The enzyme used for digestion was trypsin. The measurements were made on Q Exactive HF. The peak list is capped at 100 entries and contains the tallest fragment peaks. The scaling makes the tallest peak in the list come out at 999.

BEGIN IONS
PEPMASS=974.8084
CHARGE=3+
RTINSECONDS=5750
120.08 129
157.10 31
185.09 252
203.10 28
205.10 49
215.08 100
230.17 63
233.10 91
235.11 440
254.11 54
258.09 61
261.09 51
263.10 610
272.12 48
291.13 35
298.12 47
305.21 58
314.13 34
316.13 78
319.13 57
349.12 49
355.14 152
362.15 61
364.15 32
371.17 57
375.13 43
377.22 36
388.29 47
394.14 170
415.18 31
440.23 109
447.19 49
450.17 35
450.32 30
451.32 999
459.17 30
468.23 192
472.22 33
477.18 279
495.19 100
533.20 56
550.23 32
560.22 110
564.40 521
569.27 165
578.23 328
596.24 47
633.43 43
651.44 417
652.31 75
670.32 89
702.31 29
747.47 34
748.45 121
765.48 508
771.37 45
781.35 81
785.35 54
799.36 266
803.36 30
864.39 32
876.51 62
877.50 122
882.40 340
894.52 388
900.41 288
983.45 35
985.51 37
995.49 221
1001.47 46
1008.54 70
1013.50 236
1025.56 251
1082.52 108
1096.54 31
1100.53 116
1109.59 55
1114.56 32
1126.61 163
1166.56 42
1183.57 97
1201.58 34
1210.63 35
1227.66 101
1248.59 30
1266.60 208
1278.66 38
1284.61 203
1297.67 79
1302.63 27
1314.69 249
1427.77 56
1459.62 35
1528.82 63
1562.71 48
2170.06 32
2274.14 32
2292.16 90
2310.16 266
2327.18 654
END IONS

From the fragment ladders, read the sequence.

The 3+ precursor at m/z 974.8084 corresponds to a neutral mass of 2921.403 Da.

Take water plus a proton (19.018) as the start and read the y series from the C-terminus:
y1 451.32: +432.30 = K(+304.21)
y2 564.40: +113.08 = L/I
y3 651.44: +87.04 = S
y4 765.48: +114.04 = N
y5 894.52: +129.04 = E
y6 1025.56: +131.04 = M
y7 1126.61: +101.05 = T
y8 1227.66: +101.05 = T
y9 1314.69: +87.03 = S
y10 1427.77: +113.08 = L/I
y11 1528.82: +101.05 = T
y 2327.18: +798.36 = a stretch that the mass alone does not identify
Remaining mass between the last y ion and MH+: 595.23 = a stretch that the mass alone does not identify

b series, reading in from the N-terminus, initial value a proton (1.007):
b2 263.10: +262.09 = perhaps D + F, or M + M (order unknown)
b3 394.14: +131.04 = M
b4 495.19: +101.05 = T
b5 596.24: +101.05 = T

That gives [262.09 Da]MTT[798.36 Da]TLSTTMENSLK(tmtpro); these steps do not settle the rest. Mass does not tell L from I, so L stands for either.

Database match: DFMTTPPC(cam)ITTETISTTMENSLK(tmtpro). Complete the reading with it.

DF accounts for the 262.09 gap (calc. 262.095).
PPC(cam)ITTE accounts for the 798.36 gap (calc. 798.358).
The whole peptide comes to 2921.403 Da, against 2921.403 measured.

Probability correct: 0.99
Peaks accounted for: 120.08 = F immonium | 185.09 = internal-TT-H2O | 203.10 = internal-TT | 205.10 = internal-MT-CO | 215.08 = internal-MT-H2O | 233.10 = internal-MT | 235.11 = a2 | 258.09 = internal-PC(cam) | 261.09 = internal-ME | 263.10 = b2 | 305.21 = cleaved tag | 355.14 = internal-PPC(cam) | 371.17 = internal-PC(cam)I | 375.13 = internal-MEN | 394.14 = b3 | 451.32 = y1 | 468.23 = internal-PPC(cam)I | 472.22 = internal-PC(cam)IT | 477.18 = b4-H2O | 495.19 = b4 | 564.40 = y2 | 569.27 = internal-PPC(cam)IT | 578.23 = b5-H2O | 596.24 = b5 | 633.43 = y3-H2O | 651.44 = y3 | 670.32 = internal-PPC(cam)ITT | 702.31 = internal-PC(cam)ITTE | 747.47 = y4-H2O | 748.45 = y4-NH3 | 765.48 = y4 | 876.51 = y5-H2O | 877.50 = y5-NH3 | 894.52 = y5 | 1008.54 = y6-NH3 | 1025.56 = y6 | 1109.59 = y7-NH3 | 1126.61 = y7 | 1210.63 = y8-NH3 | 1227.66 = y8 | 1297.67 = y9-NH3 | 1314.69 = y9 | 1427.77 = y10 | 1528.82 = y11 | 2310.16 = y18-NH3 | 2327.18 = y18